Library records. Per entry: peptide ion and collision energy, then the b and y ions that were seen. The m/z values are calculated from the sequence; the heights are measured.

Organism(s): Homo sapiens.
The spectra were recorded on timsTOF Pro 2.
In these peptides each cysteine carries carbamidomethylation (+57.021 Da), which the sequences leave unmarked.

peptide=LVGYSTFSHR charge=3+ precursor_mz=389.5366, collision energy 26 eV
[399.210,497] [y3] [477.725,567] [y8++] [546.278,450] [y4]
[647.326,999] [y5] [734.358,327] [y6] [897.421,240] [y7]
[954.443,345] [y8]

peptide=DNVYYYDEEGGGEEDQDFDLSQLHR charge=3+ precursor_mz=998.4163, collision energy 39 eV
[230.077,561] [b2] [329.146,999] [b3] [492.209,408] [b4]
[565.783,408] [y9++] [629.812,434] [y10++] [640.353,336] [y5]
[655.272,400] [b5] [816.368,336] [y13++] [818.336,340] [b6]
[868.464,374] [y7] [873.390,378] [y15++] [901.901,659] [y16++]
[933.362,208] [b7] [966.422,515] [y17++] [1030.943,357] [y18++]
[1062.405,264] [b8] [1088.457,710] [y19++] [1130.559,123] [y9]
[1169.988,634] [y20++] [1191.448,204] [b9] [1248.469,276] [b10]
[1251.520,846] [y21++] [1258.617,306] [y10] [1333.052,276] [y22++]
[1382.586,170] [y23++]

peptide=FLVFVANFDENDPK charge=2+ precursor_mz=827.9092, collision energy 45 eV
[244.166,391] [y2] [261.160,612] [b2] [359.193,236] [y3]
[360.228,999] [b3] [473.235,436] [y4] [507.297,453] [b4]
[602.278,359] [y5] [606.365,220] [b5] [677.402,261] [b6]
[717.305,457] [y6] [791.445,253] [b7] [864.373,705] [y7]
[938.513,400] [b8] [978.416,257] [y8] [1049.453,591] [y9]
[1148.522,420] [y10] [1295.590,253] [y11] [1296.626,269] [b11]
[1394.659,135] [y12] [1507.743,155] [y13]

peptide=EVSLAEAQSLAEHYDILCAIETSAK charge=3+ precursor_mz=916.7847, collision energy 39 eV
[305.182,741] [y3] [316.150,441] [b3] [429.234,491] [b4]
[500.271,508] [b5] [535.272,882] [y5] [629.314,616] [b6]
[648.356,350] [y6] [700.351,516] [b7] [719.393,682] [y7]
[760.874,500] [y13++] [764.868,483] [b14++] [860.914,608] [y15++]
[879.424,608] [y8] [915.442,999] [b9] [917.456,708] [y16++]
[1025.001,774] [y18++] [1060.520,641] [y19++] [1125.041,966] [y20++]
[1160.560,758] [y21++] [1260.618,416] [y23++]

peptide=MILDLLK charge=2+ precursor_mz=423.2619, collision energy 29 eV
[245.132,297] [b2] [373.281,349] [y3] [488.308,323] [y4]
[601.392,999] [y5] [714.476,414] [y6]

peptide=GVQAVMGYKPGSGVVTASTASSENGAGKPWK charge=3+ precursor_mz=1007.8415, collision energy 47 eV
[356.193,563] [b4] [430.245,379] [y3] [455.261,476] [b5]
[516.271,46] [b10++] [544.781,46] [b11++] [586.302,292] [b6]
[615.361,456] [y5] [643.323,661] [b7] [666.831,282] [y13++]
[686.398,338] [y6] [743.420,389] [y7] [801.919,620] [b17++]
[806.387,215] [b8] [845.923,999] [y17++] [923.968,46] [y19++]
[931.477,97] [b20++] [934.482,241] [b9] [1018.510,446] [b22++]
[1231.607,46] [y12] [1232.592,123] [b27++] [1331.678,338] [b14]
[1332.654,236] [y13] [1333.666,384] [y27++] [1490.723,179] [y15]

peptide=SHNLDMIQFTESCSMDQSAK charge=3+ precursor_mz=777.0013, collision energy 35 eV
[305.182,142] [y3] [406.192,307] [b7++] [433.241,240] [y4]
[452.225,415] [b4] [463.689,561] [y8++] [470.221,490] [b8++]
[507.205,389] [y9++] [543.755,284] [b9++] [548.267,715] [y5]
[567.252,307] [b5] [571.726,266] [y10++] [594.279,591] [b10++]
[622.250,333] [y11++] [658.801,370] [b11++] [679.308,359] [y6]
[695.784,180] [y12++] [698.293,677] [b6] [702.317,475] [b12++]
[759.814,352] [y13++] [766.340,299] [y7] [782.332,457] [b13++]
[811.377,999] [b7] [891.368,419] [b15++] [926.371,688] [y8]
[939.435,961] [b8] [1012.911,247] [b17++] [1013.403,928] [y9]
[1056.427,333] [b18++] [1086.504,172] [b9] [1142.445,318] [y10]
[1243.493,520] [y11] [1316.594,127] [b11] [1390.561,198] [y12]
[1403.626,109] [b12]

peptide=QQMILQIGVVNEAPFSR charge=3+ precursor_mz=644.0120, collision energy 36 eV
[501.249,894] [b4] [506.272,535] [y4] [577.309,815] [y5]
[614.333,999] [b5] [706.352,298] [y6] [742.392,762] [b6]
[820.395,543] [y7] [919.463,508] [y8] [1075.553,500] [y10]

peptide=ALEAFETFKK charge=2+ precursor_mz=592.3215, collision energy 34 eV
[314.171,291] [b3] [385.208,636] [b4] [422.276,219] [y3]
[523.324,251] [y4] [532.277,302] [b5] [652.366,237] [y5]
[762.367,190] [b7] [799.435,568] [y6] [870.472,658] [y7]
[909.435,216] [b8] [999.515,999] [y8] [1112.599,147] [y9]

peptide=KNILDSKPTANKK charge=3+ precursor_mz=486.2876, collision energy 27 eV
[275.208,457] [y2] [329.698,422] [y6++] [356.229,278] [b3]
[389.251,403] [y3] [437.261,676] [y8++] [448.764,681] [b8++]
[460.288,303] [y4] [469.313,398] [b4] [494.775,641] [y9++]
[551.317,353] [y10++] [561.336,388] [y5] [584.340,751] [b5]
[591.828,497] [b11++] [607.859,462] [y11++] [655.875,184] [b12++]
[658.388,999] [y6] [664.880,139] [y12++] [671.372,567] [b6]
[786.483,278] [y7] [799.467,373] [b7] [873.515,244] [y8]
[988.542,333] [y9]

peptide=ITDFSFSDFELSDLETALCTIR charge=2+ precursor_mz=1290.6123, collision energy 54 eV
[288.203,970] [y2] [549.281,904] [y4] [711.335,999] [b6]
[834.450,342] [y7] [913.394,590] [b8] [1060.462,371] [b9]
[1076.577,86] [y9] [1302.589,400] [b11]

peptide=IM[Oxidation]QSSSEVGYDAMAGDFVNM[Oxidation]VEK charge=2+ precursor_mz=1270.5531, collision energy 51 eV
[522.259,908] [y4] [563.249,867] [b5] [636.302,908] [y5]
[650.281,603] [b6] [735.371,537] [y6] [779.324,537] [b7]
[878.392,578] [b8] [882.439,999] [y7] [935.414,322] [b9]
[1054.487,322] [y9] [1098.477,553] [b10] [1125.525,256] [y10]
[1213.504,669] [b11] [1284.541,512] [b12] [1327.602,347] [y12]
[1415.582,405] [b13] [1442.629,74] [y13] [1486.619,503] [b14]
[1662.714,157] [y15]